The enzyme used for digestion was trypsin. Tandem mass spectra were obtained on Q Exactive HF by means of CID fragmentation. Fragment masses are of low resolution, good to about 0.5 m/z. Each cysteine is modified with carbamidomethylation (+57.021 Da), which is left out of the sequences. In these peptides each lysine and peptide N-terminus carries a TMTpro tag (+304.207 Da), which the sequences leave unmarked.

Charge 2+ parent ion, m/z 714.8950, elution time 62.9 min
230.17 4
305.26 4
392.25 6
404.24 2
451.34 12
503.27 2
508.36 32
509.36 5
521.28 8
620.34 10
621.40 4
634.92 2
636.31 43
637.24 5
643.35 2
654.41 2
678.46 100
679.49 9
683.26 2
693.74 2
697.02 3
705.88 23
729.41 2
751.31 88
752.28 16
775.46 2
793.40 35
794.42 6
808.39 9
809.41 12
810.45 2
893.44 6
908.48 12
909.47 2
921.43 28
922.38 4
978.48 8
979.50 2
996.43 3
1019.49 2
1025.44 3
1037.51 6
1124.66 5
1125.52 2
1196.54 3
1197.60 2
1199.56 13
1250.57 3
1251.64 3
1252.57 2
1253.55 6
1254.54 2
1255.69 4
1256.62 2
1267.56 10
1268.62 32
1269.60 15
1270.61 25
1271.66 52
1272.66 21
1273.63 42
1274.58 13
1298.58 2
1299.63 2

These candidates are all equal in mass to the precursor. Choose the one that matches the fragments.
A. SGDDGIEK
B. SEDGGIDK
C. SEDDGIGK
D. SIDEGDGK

The answer is C, SEDDGIGK.

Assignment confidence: 0.99
Annotated peaks: {"678.46": "y4+", "751.31": "b4+", "636.31": "b3+", "793.40": "y5+", "508.36": "y2+", "921.43": "b6+", "705.88": "precursor-H2O++", "752.28": "b4+ iso1", "908.48": "y6+", "451.34": "y1+", "679.49": "y4+ iso1", "808.39": "b5+", "521.28": "b2+", "978.48": "b7+", "893.44": "a6+", "794.42": "y5+ iso1", "1037.51": "y7+", "392.25": "b1+", "509.36": "y2+ iso1", "637.24": "b3+ iso1", "621.40": "y3+", "922.38": "b6+ iso1", "775.46": "y5-H2O+", "979.50": "b7+ iso1", "1019.49": "y7-H2O+", "503.27": "b2-H2O+", "909.47": "y6+ iso1"}